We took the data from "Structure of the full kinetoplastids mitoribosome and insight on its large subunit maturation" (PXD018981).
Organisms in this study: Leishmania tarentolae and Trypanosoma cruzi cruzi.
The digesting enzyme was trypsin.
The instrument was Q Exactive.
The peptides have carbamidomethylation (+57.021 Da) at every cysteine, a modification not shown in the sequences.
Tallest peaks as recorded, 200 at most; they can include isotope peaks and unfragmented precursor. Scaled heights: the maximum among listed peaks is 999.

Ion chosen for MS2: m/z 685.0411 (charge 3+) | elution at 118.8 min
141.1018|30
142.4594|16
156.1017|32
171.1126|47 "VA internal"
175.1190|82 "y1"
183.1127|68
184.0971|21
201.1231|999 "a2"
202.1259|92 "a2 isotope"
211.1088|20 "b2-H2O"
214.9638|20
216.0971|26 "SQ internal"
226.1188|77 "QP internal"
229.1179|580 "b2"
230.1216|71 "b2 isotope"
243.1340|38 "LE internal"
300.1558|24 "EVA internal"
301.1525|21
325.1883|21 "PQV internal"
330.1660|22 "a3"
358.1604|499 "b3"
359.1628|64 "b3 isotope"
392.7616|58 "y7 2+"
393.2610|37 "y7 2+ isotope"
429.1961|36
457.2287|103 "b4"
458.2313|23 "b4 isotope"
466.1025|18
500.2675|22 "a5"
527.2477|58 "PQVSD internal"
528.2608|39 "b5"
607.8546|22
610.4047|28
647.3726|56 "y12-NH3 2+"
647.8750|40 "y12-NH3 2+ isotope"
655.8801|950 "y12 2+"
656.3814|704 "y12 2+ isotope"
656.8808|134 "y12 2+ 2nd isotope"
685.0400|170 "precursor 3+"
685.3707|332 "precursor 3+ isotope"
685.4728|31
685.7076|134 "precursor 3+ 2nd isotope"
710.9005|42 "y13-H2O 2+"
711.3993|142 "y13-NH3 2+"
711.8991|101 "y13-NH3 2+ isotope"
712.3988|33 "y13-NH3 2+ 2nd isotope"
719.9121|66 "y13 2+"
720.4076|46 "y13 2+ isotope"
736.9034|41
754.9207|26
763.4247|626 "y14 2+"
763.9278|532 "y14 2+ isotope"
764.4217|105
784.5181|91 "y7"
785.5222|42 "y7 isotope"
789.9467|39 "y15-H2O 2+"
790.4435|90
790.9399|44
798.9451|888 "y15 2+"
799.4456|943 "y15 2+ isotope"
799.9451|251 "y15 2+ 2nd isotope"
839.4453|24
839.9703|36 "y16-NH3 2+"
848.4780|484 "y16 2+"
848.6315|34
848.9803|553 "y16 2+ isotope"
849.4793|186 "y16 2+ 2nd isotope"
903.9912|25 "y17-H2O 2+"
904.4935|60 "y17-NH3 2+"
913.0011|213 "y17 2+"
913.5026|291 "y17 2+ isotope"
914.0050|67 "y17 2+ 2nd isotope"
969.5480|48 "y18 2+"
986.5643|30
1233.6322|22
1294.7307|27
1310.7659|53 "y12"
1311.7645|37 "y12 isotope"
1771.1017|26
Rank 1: DLEVASQPQVSDVLAVARR
Confidence in the match: high
PTMs: none
Calculated monoisotopic mass: 2052.0964 Da
Precursor mass error: +2.5 ppm
Bonds covered: 9 of 18
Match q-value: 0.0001
Protein: Pyruvate dehydrogenase E1 component subunit beta (C3747_20g79, A0A2V2XA32)
Protein's organism: Trypanosoma cruzi
Precursor neutral mass: 2052.101 Da
Residues whose order the peaks leave open: P8-D12, V13-R18